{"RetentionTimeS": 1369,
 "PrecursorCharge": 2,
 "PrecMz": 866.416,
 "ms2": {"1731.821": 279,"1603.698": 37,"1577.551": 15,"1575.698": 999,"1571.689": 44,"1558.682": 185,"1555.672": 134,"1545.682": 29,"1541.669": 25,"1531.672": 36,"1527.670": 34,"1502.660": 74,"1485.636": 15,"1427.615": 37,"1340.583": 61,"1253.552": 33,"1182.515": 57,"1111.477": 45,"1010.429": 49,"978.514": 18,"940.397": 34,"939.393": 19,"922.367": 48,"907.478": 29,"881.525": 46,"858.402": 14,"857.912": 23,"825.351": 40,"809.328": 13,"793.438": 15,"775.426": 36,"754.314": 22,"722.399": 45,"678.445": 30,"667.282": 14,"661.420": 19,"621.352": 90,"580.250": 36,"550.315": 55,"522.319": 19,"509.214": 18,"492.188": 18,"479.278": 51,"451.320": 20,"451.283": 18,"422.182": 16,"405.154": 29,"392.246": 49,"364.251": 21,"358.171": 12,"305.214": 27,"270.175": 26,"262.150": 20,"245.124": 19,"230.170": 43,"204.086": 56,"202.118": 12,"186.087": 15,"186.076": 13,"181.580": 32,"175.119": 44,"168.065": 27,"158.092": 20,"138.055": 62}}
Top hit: [TMTpro]-SSAATANASSASC[Carbamidomethyl]SR, very high
Modifications: a TMTpro tag on the N-terminus and carbamidomethylation on C13; Explained intensity: 39%; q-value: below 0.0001; Source protein: Cytoskeleton-associated protein 4 (Ckap4, Q8BMK4); Protein's organism: Mus musculus; Precursor neutral mass: 1730.817 Da
Ions assigned:
y1-NH3 158.09
y1 175.12
y2-NH3 245.12
y2 262.15
whole tag 305.21
int. ATAN 358.17
a1 364.25
b1 392.25
y3-NH3 405.15
y3 422.18
a2 451.28
b2 479.28
y4-NH3 492.19
y4 509.21
a3 522.32
b3 550.32
y5 580.25
b4 621.35
y6 667.28
b5 722.40
y7 754.31
b6-H2O 775.43
b6 793.44
y8 825.35
b7 907.48
y9-NH3 922.37
y9 939.39
b8 978.51
y10 1010.43
y11 1111.48
y12 1182.52
y13 1253.55
y14 1340.58
prec 1731.82

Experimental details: Sample organism: Mus musculus. Experimental condition: material: chondrocytes; extract: total protein (unenriched); fraction: 05. The protein sample was treated with trypsin for digestion. The instrument used was Orbitrap Fusion Lumos.